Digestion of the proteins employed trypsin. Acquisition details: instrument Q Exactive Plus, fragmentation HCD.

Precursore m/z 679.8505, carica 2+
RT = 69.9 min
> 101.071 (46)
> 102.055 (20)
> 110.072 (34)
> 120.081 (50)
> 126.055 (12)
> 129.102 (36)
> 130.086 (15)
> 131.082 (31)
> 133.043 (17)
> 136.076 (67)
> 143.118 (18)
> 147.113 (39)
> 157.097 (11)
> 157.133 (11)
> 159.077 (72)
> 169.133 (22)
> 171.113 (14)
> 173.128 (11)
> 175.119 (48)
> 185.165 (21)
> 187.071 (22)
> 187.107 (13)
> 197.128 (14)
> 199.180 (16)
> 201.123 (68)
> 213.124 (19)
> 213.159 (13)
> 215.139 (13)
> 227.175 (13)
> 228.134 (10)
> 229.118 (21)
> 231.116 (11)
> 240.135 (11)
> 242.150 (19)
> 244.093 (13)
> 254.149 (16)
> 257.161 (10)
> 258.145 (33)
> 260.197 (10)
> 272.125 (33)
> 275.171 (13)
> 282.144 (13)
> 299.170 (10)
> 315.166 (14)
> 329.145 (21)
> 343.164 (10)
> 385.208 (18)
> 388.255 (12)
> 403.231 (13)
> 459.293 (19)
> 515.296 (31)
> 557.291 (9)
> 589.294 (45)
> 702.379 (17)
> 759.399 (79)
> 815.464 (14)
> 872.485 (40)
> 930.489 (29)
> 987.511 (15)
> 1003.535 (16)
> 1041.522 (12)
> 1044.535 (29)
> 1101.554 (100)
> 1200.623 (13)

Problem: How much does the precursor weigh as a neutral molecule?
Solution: Evaluating 2 × (m/z − 1.00728) gives 1357.686 Da.

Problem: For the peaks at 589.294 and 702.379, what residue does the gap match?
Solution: The gap equals 113.085 and corresponds to leucine or isoleucine (L/I), which has a residue mass of 113.084.

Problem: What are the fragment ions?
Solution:
mz,ion
102.055,Imm-E
131.082,a2
159.077,b2
175.119,y1
228.134,internal AVG
240.135,b3-18
258.145,b3
315.166,b4
329.145,internal VGGD
343.164,internal GGDL
403.231,y3
589.294,y5
702.379,y6
759.399,y7
872.485,y8
987.511,y9
1044.535,y10
1101.554,y11
1200.623,y12

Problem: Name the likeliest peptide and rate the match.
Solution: SAVGGDLGLGELDR
How sure: 0.99

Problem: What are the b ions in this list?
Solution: b2, b3 and b4.

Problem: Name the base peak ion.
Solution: mz=1101.554; ion=y11; description=the last 11 residues (GGDLGLGELDR), charge 1+

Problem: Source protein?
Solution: Ankyrin repeat protein 1 (GL50803_00115478, A8BR64, Giardia intestinalis), residues 714 to 727.

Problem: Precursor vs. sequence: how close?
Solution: Using the theoretical m/z of 679.8492, one obtains an error of +2.0 ppm.